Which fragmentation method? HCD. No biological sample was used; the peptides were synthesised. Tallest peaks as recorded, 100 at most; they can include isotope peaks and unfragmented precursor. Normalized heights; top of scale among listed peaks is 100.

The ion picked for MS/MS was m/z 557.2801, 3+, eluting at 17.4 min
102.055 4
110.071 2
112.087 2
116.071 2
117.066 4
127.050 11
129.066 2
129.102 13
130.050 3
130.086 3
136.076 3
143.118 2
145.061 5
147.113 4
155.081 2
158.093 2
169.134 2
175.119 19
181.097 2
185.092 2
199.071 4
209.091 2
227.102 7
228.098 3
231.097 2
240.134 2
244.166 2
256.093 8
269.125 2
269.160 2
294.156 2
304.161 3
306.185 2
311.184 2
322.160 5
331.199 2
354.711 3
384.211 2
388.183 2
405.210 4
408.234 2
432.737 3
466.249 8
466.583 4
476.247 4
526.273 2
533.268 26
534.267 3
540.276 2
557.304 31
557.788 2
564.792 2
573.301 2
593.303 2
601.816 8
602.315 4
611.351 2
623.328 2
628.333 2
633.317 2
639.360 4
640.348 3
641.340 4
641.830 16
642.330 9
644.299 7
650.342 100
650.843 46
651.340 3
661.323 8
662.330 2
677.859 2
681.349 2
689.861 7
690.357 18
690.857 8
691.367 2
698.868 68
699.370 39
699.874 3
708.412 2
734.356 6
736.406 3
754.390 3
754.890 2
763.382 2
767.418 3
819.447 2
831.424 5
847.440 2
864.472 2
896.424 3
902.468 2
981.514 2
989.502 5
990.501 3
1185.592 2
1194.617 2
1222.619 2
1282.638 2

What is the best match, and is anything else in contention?
#1 GSEPPGRSAGLQGATER 99%

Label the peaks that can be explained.
| m/z | ion |
|---|---|
| 650.34 | y13++ |
| 698.87 | y14++ |
| 650.84 | y13++ iso1 |
| 699.37 | y14++ iso1 |
| 533.27 | y5 |
| 175.12 | y1 |
| 690.36 | y14-NH3++ |
| 641.83 | y13-NH3++ |
| 127.05 | b2-H2O |
| 642.33 | y13-NH3++ iso1 |
| 690.86 | y14-NH3++ iso1 |
| 661.32 | y6 |
| 256.09 | b3-H2O |
| 466.25 | y14+++ |
| 601.82 | y12++ |
| 689.86 | y14-H2O++ |
| 227.10 | int(EP) |
| 644.30 | y6-NH3 |
| 989.50 | y10 |
| 322.16 | y6-H2O++ |
| 145.06 | b2 |
| 831.42 | y8 |
| 102.06 | imm(E) |
| 476.25 | y4 |
| 405.21 | y3 |
| 466.58 | y14+++ iso1 |
| 602.32 | y12++ iso1 |
| 641.34 | y13-H2O++ |
| 117.07 | a2 |
| 896.42 | b10 |
| 651.34 | y13++ iso2 |
| 534.27 | y5 iso1 |
| 754.39 | y15-H2O++ |
| 990.50 | y10 iso1 |
| 304.16 | y2 |
| 699.87 | y14++ iso2 |
| 209.09 | int(EP-H2O) |
| 526.27 | int(PGRSAG) |
| 902.47 | y9 |
| 158.09 | y1-NH3 |
| 1185.59 | y12-NH3 |
| 388.18 | y3-NH3 |
| 662.33 | y6 iso1 |
| 155.08 | int(PG) |
| 564.79 | y11-NH3++ |
| 408.23 | int(PPGR) |
| 593.30 | y12-NH3++ |
| 754.89 | y15-H2O++ iso1 |
| 633.32 | b14++ |
| 112.09 | imm(R-NH3) |
| 129.07 | int(AG) |
| 231.10 | int(TE) |
| 311.18 | int(PGR) |
| 573.30 | y11++ |